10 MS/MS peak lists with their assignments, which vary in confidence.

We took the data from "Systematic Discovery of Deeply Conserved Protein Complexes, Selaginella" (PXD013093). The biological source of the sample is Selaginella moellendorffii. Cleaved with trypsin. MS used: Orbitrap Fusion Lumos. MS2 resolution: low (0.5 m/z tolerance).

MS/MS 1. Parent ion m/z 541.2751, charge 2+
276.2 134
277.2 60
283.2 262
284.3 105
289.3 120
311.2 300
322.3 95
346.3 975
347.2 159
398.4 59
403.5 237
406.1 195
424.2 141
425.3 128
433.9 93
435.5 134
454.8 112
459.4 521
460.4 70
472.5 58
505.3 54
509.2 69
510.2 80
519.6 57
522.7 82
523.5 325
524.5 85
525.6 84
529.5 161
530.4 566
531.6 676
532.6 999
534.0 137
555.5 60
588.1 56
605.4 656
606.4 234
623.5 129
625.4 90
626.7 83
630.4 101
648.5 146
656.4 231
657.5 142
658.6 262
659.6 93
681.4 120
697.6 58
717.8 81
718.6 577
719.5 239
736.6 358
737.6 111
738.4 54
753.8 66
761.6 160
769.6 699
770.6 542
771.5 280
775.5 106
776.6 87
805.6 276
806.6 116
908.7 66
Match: EFFQALGGGR
ID confidence: 99%
Chemical formula: C49H72N14O14; Mass error: +0.4 ppm; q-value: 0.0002; Residues the ladder does not order: E1-F2, G8-R10
Labelled peaks:
289.3: y3
346.3: y4
459.4: y5
530.4: y6
658.6: y7
805.6: y8
403.5: y8^2+
424.2: b3
623.5: b5
736.6: b6
605.4: b5-18
718.6: b6-18
775.5: b7-18
532.6: precursor-18^2+
460.4: y5 iso1
659.6: y7 iso1
737.6: b6 iso1
806.6: y8 iso1

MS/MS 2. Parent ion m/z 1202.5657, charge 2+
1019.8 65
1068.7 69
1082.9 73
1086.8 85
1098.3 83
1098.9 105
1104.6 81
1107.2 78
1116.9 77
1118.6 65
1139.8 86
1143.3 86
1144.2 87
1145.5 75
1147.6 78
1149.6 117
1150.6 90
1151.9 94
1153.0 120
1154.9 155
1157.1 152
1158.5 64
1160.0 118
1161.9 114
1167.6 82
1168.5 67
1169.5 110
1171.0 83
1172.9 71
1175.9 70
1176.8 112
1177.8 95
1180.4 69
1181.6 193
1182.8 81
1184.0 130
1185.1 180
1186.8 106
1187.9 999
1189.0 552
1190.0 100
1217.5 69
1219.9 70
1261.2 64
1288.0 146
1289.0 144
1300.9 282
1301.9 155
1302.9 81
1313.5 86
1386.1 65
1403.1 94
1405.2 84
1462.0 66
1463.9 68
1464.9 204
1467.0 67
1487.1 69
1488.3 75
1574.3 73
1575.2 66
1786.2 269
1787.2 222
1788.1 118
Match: WSDETPDSWLPASEISDDLIK
ID confidence: 90%
Chemical formula: C107H158N24O39; Mass error: +2.1 ppm; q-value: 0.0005; Residues the ladder does not order: W1-T5, P6-S8, P11-A12, S13-K21
Labelled peaks:
1019.8: y9
1187.9: y11
1300.9: y12
1487.1: y13
1786.2: y16
1104.6: b9
1189.0: y11 iso1
1301.9: y12 iso1
1488.3: y13 iso1
1787.2: y16 iso1

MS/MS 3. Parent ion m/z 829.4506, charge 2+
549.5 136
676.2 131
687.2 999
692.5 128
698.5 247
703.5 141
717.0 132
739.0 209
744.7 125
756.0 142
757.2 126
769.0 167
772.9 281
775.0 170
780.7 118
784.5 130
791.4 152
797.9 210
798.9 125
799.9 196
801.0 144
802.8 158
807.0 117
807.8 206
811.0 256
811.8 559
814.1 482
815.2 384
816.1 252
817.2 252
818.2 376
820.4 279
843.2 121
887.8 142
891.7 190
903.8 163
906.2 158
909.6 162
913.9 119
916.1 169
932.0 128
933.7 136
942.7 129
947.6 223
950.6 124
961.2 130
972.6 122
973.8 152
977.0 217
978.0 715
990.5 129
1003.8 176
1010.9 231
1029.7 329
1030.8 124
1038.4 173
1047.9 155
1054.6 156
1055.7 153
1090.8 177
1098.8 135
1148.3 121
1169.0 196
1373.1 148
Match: EGVPDLASNIINLFR
ID confidence: 50%
Could also be: HYIAYTALEKHRR, 15%
Another sequence also explains some of the peaks.
Labelled peaks for the leading candidate:
687.2: y12^2+
820.4: precursor-18^2+

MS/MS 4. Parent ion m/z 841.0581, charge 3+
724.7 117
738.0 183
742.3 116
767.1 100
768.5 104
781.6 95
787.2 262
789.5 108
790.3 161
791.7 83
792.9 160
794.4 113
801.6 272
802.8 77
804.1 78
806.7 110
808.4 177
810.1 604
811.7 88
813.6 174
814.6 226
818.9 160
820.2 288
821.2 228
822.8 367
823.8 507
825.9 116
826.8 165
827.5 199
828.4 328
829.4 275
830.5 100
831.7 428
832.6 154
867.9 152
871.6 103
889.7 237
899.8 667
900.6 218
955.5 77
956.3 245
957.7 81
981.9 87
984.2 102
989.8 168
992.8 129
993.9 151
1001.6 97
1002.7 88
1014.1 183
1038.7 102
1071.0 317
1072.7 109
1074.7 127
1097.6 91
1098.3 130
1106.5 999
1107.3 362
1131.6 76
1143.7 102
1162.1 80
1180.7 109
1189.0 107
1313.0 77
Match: YFANDLGSGSHVHM(ox)SLWEGGVNK
ID confidence: 90%
Chemical formula: C111H161N31O35S; Mass error: +1.3 ppm; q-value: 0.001; Residues the ladder does not order: Y1-F2, N4-L6, G7-S8, G9-M14, W17-K23
Labelled peaks:
789.5: y7
827.5: y15^2+
899.8: y17^2+
1071.0: y20^2+
1106.5: y21^2+
767.1: b14^2+
810.1: b15^2+

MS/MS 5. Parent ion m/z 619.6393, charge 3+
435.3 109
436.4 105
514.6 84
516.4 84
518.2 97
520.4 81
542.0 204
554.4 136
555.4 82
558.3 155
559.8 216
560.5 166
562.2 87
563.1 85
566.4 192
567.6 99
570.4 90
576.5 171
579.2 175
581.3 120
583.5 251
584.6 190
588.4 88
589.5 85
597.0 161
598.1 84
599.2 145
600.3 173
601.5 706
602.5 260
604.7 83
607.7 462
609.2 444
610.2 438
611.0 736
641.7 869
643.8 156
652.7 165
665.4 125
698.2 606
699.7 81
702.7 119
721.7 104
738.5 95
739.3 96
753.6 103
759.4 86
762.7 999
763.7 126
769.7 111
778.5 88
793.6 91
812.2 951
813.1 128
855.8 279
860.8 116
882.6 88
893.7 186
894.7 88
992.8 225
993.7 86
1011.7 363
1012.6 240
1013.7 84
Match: FSVELYSSDGSAKPGGGAK
ID confidence: 90%
Chemical formula: C81H125N21O29; Mass error: +0.5 ppm; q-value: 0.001; Residues the ladder does not order: F1-S2, S8-K19
Labelled peaks:
516.4: y12^2+
559.8: y13^2+
641.7: y14^2+
698.2: y15^2+
762.7: y16^2+
812.2: y17^2+
739.3: b6
558.3: b5-18
855.8: b18^2+ or y18^2+

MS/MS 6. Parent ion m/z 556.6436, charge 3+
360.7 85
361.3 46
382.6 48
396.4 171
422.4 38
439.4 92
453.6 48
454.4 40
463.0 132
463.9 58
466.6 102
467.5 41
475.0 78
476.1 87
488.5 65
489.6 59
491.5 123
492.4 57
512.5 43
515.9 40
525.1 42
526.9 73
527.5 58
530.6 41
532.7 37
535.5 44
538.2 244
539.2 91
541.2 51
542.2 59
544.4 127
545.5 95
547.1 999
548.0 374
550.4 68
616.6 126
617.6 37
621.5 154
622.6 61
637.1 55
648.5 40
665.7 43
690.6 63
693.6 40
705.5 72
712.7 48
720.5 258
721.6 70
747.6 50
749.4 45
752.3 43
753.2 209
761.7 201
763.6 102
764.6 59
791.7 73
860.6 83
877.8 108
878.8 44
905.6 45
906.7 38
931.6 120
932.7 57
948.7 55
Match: DHILAAVANFQDLLK
ID confidence: 99%
Chemical formula: C76H122N20O22; Mass error: +2.8 ppm; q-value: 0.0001; Residues the ladder does not order: D1-A5
Labelled peaks:
488.5: y4
616.6: y5
763.6: y6
877.8: y7
439.4: y7^2+
948.7: y8
475.0: y8^2+
550.4: b5
621.5: b6
720.5: b7
360.7: b7^2+
791.7: b8
396.4: b8^2+
905.6: b9
648.5: b12^2+
761.7: b14^2+
860.6: y7-17
617.6: y5 iso1
622.6: b6 iso1
721.6: b7 iso1
764.6: y6 iso1
878.8: y7 iso1

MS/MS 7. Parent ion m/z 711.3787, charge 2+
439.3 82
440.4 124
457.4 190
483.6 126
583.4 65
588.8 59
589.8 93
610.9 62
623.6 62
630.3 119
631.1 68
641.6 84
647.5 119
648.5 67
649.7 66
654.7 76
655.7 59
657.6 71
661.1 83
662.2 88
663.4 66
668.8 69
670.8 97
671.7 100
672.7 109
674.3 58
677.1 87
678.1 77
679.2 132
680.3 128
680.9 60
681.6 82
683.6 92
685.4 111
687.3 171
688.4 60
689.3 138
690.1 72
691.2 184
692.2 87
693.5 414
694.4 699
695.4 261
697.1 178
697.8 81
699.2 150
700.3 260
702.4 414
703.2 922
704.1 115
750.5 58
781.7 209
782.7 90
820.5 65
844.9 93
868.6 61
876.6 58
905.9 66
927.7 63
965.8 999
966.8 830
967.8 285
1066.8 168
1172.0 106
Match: LNQTPSPPVAAGGGR
ID confidence: 90%
Chemical formula: C60H100N20O20; Mass error: +0.4 ppm; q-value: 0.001; Residues the ladder does not order: L1-Q3, P7-R15
Labelled peaks:
781.7: y9
868.6: y10
965.8: y11
483.6: y11^2+
1066.8: y12
457.4: b4
641.6: b6
439.3: b4-18
440.4: b4-17
623.6: b6-18
702.4: precursor-18^2+
782.7: y9 iso1

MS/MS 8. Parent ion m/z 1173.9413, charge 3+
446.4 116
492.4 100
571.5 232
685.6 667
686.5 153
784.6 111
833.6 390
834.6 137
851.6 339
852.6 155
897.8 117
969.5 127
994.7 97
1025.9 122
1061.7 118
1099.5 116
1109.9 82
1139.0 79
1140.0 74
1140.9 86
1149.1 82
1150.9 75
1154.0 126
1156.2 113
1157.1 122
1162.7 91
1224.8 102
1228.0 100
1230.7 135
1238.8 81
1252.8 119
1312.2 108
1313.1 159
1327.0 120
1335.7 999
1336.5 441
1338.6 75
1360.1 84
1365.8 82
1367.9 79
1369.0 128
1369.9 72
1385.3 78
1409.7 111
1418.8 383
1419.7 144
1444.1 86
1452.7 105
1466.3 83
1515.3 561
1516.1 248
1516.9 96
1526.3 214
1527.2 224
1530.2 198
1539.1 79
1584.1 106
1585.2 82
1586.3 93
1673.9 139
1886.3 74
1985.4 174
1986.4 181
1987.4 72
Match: DFAGTPYVPIYVM(ox)LPLGLISESNELVNPEGIR
ID confidence: 90%
Chemical formula: C161H251N37O49S; Mass error: +0.4 ppm; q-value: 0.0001; Residues the ladder does not order: D1-T5, P6-V8, P9-I10, P15-E21, N23-E24, P28-R32
Labelled peaks:
571.5: y5
685.6: y6
784.6: y7
1140.9: y10
1228.0: y11
969.5: y18^2+
1025.9: y19^2+
1099.5: y20^2+
492.4: b5
851.6: b8
1061.7: b10
1224.8: b11
1584.1: b14
1312.2: b24^2+
1369.0: b25^2+
1338.6: y12-18
1539.1: y14-18
833.6: b8-18
1452.7: b13-18
1238.8: b23-18^2+
1360.1: b25-18^2+
897.8: y8 or b16^2+
1466.3: y26^2+ or b27-18^2+
686.5: y6 iso1
834.6: b8-18 iso1
852.6: b8 iso1
1585.2: b14 iso1

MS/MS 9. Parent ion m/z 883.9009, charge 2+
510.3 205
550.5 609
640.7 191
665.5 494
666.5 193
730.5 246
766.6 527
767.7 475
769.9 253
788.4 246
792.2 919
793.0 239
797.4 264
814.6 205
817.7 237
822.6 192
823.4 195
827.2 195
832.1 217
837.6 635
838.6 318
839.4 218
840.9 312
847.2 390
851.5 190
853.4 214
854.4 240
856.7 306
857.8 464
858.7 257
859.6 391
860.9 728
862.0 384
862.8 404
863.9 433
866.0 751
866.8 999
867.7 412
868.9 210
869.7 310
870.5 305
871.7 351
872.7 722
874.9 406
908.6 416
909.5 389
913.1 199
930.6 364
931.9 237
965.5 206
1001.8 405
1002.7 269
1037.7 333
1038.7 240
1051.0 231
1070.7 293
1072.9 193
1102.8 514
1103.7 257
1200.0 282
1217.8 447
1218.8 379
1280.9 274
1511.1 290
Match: GMLEDALEAATDPDYR
ID confidence: 90%
Chemical formula: C74H115N19O29S; Mass error: +2.5 ppm; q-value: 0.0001; Residues the ladder does not order: G1-L7, P13-R16
Labelled peaks:
550.5: y4
665.5: y5
766.6: y6
837.6: y7
908.6: y8
1037.7: y9
730.5: b7
859.6: b8
930.6: b9
1001.8: b10
1102.8: b11
1217.8: b12
874.9: precursor-18^2+
666.5: y5 iso1
838.6: y7 iso1
1002.7: b10 iso1
1038.7: y9 iso1
1103.7: b11 iso1
1218.8: b12 iso1

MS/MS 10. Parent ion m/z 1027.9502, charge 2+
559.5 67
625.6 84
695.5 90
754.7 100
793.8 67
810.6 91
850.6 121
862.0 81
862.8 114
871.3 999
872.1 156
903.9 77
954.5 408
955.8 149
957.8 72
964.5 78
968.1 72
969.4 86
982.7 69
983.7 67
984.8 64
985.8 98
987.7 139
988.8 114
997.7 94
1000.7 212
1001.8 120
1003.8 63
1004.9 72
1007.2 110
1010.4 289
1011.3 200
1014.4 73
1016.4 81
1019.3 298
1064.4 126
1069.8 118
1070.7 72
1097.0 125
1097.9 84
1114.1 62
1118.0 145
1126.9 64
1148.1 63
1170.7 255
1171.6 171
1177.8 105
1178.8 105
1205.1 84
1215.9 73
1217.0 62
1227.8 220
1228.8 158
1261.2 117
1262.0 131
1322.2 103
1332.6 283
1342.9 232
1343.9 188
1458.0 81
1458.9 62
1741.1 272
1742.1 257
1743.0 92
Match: QWPWDDGTDSLEMAFTR
ID confidence: 99%
Chemical formula: C91H127N23O30S; Mass error: +0.9 ppm; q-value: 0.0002; Residues the ladder does not order: Q1-W2, P3-W4, G7-T8, S10-L11, M13-R17
Labelled peaks:
625.6: y5
754.7: y6
954.5: y8
1069.8: y9
1227.8: y11
1342.9: y12
1458.0: y13
1741.1: y15
871.3: y15^2+
850.6: y7-17
695.5: b5-18
810.6: b6-18
1170.7: y10 or b10-18
1019.3: precursor-18^2+
1070.7: y9 iso1
1228.8: y11 iso1
1343.9: y12 iso1
1458.9: y13 iso1
1742.1: y15 iso1